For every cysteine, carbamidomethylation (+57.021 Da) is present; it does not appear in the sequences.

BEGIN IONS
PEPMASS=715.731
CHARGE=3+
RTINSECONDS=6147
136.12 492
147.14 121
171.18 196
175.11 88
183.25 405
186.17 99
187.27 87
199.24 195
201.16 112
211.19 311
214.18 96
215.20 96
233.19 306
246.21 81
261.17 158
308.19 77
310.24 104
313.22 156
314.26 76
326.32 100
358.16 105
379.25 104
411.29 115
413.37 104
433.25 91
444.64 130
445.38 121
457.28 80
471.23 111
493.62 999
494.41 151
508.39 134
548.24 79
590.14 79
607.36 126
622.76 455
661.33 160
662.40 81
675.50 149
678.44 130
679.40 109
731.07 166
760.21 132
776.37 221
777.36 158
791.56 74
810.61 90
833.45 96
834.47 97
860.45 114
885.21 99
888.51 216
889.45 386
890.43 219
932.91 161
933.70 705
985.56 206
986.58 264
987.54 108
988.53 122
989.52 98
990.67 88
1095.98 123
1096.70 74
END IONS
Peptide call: ITLLSNLNGYAPPIAVEFGR - probable, 90%
Modifications: none; Cleavages seen: 9 of 19; Order not shown by the fragments: I1-T2, L3-A11, F18-G19
Assigned peaks: [(136.12, "immonium Y"), (175.11, "y1+"), (214.18, "y2-H2O+"), (215.20, "b2+"), (310.24, "b3-H2O+"), (379.25, "y3+"), (413.37, "a4+"), (493.62, "y9++"), (508.39, "y4+"), (590.14, "y5-NH3+"), (607.36, "y5+"), (661.33, "y6-NH3+"), (662.40, "y6-NH3+ M+1"), (678.44, "y6+"), (791.56, "y7+"), (810.61, "b16-H2O++"), (888.51, "y8+"), (985.56, "y9+")]

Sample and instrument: This one is from Salmonella phage SPN3US. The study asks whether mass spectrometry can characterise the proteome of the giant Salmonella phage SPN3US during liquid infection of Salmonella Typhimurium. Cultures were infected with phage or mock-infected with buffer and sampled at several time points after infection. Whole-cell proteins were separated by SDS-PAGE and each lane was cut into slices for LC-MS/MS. The sample: material: cells; medium: M9CA medium with glucose. The protein sample was treated with trypsin for digestion. Acquisition was done on Orbitrap Fusion Lumos. Low-resolution MS/MS; allow 0.5 m/z on fragment masses.